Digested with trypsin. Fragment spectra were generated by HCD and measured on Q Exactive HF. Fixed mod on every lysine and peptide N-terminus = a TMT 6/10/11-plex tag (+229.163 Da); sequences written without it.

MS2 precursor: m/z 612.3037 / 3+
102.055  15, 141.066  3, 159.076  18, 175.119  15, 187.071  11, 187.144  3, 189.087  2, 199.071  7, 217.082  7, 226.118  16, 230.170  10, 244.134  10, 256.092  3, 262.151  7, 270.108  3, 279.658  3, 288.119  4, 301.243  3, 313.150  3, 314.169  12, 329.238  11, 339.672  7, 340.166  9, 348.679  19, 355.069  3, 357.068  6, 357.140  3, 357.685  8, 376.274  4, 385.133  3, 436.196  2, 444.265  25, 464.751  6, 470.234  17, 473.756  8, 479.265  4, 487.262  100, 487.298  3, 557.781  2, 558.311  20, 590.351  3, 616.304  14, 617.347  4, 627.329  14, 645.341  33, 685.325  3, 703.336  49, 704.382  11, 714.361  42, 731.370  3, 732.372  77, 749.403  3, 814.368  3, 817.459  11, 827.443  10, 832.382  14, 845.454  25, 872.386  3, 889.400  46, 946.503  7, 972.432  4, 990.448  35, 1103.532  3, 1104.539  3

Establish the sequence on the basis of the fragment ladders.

Charge 3+ and m/z 612.3037 put the neutral mass of the precursor at 1833.889 Da.

The y ions, taken from the C-terminus, build up from water plus a proton (19.018):
y1 175.119: +156.101 = R
y2 262.151: +87.032 = S
y4 487.262: +225.111 = a gap that fits P + Q (order open)
y5 616.304: +129.042 = E
y6 703.336: +87.032 = S
y7 832.382: +129.046 = E
y8 889.400: +57.018 = G
y9 990.448: +101.048 = T
y10 1103.532: +113.084 = L/I
Beyond the last y ion, up to the whole peptide (MH+): 731.36 = residues not identified by this step

b ladder, read from the N-terminal end, beginning with a proton (1.007):
b1 329.238: +328.231 = V with the terminal +229.16
b2 444.265: +115.027 = D
b3 558.311: +114.046 = N
b4 645.341: +87.030 = S
b5 732.372: +87.031 = S
b6 845.454: +113.082 = L/I
b7 946.503: +101.049 = T

Putting the steps together: VDNSSLTGESE(225.111 Da)SR. This is not a full sequence. Any L could be I.

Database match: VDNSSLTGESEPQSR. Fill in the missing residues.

- PQ: calculated 225.111, observed 225.111
Peptide mass: 1833.891 Da (calculated).

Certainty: 99%
Peak assignments: 102.055 imm(E) | 141.066 internal TG-H2O | 159.076 internal TG | 175.119 y1 | 187.071 internal GE | 189.087 internal ES-CO | 199.071 internal ES-H2O | 217.082 internal ES | 226.118 internal PQ | 230.170 tag ion | 244.134 y4²⁺ | 262.151 y2 | 270.108 internal TGE-H2O | 288.119 internal TGE | 301.243 a1 | 313.150 internal PQS | 329.238 b1 | 436.196 y8-H2O²⁺ | 444.265 b2 | 470.234 y4-NH3 | 487.262 y4 | 558.311 b3 | 616.304 y5 | 617.347 a4 | 627.329 b4-H2O | 645.341 b4 | 685.325 y6-H2O | 703.336 y6 | 704.382 a5 | 714.361 b5-H2O | 732.372 b5 | 814.368 y7-H2O | 817.459 a6 | 827.443 b6-H2O | 832.382 y7 | 845.454 b6 | 889.400 y8 | 946.503 b7 | 972.432 y9-H2O | 990.448 y9 | 1103.532 y10 | 1104.539 y10 iso1